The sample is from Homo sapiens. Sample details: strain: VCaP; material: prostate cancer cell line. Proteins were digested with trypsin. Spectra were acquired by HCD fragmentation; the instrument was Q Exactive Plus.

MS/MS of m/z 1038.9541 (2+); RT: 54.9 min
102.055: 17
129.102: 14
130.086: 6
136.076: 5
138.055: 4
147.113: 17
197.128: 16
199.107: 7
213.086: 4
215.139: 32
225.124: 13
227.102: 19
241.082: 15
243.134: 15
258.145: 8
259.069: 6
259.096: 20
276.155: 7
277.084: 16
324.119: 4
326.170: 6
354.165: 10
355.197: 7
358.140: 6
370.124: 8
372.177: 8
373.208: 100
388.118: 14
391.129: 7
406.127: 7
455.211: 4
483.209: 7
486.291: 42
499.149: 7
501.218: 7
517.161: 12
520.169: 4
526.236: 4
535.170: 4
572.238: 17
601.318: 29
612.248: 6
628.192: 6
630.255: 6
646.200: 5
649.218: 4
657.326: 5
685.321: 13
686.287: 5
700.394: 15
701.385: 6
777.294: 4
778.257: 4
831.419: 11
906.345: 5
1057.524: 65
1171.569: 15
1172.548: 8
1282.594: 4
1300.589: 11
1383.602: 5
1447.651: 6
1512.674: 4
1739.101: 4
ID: EIEEEM(+15.99)ENPEMVDLPEK (confidence 99%)
Mods: oxidation on M6
Chemical formula: C86H137N19O36S2
Calculated monoisotopic mass: 2075.8915 Da
Mass error: +1.0 ppm
Matched intensity: 79%
Bond coverage: 14 of 16
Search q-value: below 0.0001
From protein: Metastasis-associated protein MTA1 (MTA1, Q13330)
Protein positions: 82-98
Residues the ladder does not order: E1-I2, P9-E10
Fragment annotation: {"y1": 147.113, "y2": 276.155, "y3": 373.208, "y4": 486.291, "y5": 601.318, "y6": 700.394, "y7": 831.419, "y9": 1057.524, "y10": 1171.569, "y11": 1300.589, "y12": 1447.651, "b2": 243.134, "b3": 372.177, "b4": 501.218, "b5": 630.255, "b6": 777.294, "b7": 906.345, "y1-H2O": 129.102, "y1-NH3": 130.086, "y2-H2O": 258.145, "y3-H2O": 355.197, "y11-H2O": 1282.594, "b2-H2O": 225.124, "b3-H2O": 354.165, "b4-H2O": 483.209, "b5-H2O": 612.248, "a1": 102.055, "a2": 215.139, "int. PE-CO": 199.107, "int. PE": 227.102, "int. EM(+15.99)": 277.084, "int. DLP": 326.170, "int. PEM": 358.140, "int. EEM(+15.99)-H2O": 388.118, "int. M(+15.99)EN": 391.129, "int. EEM(+15.99)": 406.127, "int. DLPE": 455.211, "int. EM(+15.99)EN": 520.169, "int. EEEM(+15.99)": 535.170, "int. PEMVD": 572.238, "int. PEMVDL": 685.321}